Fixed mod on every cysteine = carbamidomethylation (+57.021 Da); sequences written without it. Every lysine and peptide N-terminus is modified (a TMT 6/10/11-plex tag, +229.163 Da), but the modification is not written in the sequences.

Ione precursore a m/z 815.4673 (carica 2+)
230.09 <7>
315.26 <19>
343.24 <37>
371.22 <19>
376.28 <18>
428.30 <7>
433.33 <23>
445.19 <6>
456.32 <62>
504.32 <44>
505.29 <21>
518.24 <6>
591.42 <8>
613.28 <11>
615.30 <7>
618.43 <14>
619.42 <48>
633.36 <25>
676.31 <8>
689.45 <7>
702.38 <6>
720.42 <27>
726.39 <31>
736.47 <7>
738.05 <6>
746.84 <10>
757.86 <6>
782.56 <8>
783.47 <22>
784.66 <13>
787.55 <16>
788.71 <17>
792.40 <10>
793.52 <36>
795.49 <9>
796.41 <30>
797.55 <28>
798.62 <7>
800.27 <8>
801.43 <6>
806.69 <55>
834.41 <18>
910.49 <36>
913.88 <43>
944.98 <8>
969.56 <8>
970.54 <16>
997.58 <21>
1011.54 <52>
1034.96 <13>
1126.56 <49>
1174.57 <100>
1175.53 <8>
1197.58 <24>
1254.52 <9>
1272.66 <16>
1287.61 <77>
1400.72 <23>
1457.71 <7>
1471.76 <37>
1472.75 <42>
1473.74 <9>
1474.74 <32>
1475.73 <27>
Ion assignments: 1174.57 -> y8 | 1287.61 -> y9 | 456.32 -> b2 | 806.69 -> precursor-H2O²⁺ | 1011.54 -> y7 | 1126.56 -> b7 | 619.42 -> b3 | 504.32 -> y3 | 343.24 -> b1 | 910.49 -> y6 | 796.41 -> y5 | 720.42 -> b4 | 633.36 -> y4 | 1197.58 -> b8 | 433.33 -> y2 | 997.58 -> b6 | 315.26 -> a1 | 834.41 -> b5 | 376.28 -> y1 | 1254.52 -> b9 | 1175.53 -> y8+i | 591.42 -> a3 | 969.56 -> a6 | 615.30 -> y4-H2O | 428.30 -> a2 | 702.38 -> b4-H2O
Match: LIYTNYEAGK
Match probability: 0.99
Elemental formula: C70[13C]8H122N14[15N]2O21 | Calculated mass: 1628.9180 Da | Backbone bonds with an ion: 9 of 9 | Source protein: Glutathione S-transferase P (GSTP1, P09211) | Organism: Homo sapiens | Cleavage: one end was not made by the enzyme | Order not shown by the fragments: none

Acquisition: The biological source of the sample is Homo sapiens. Experimental condition: run type: fraction series; strain: Jurkat; material: cells; health: T-cell acute lymphoblastic leukemia cell line; time: 4 hours; tmt channels: vehicle (DMSO) x3, ALV1 1 µM, ALV2 1 µM; fraction: 4. Proteolytic enzyme: trypsin. Peptides were fragmented with CID and the spectra were recorded on Orbitrap Fusion Lumos. Fragment m/z values are accurate only to about 0.5.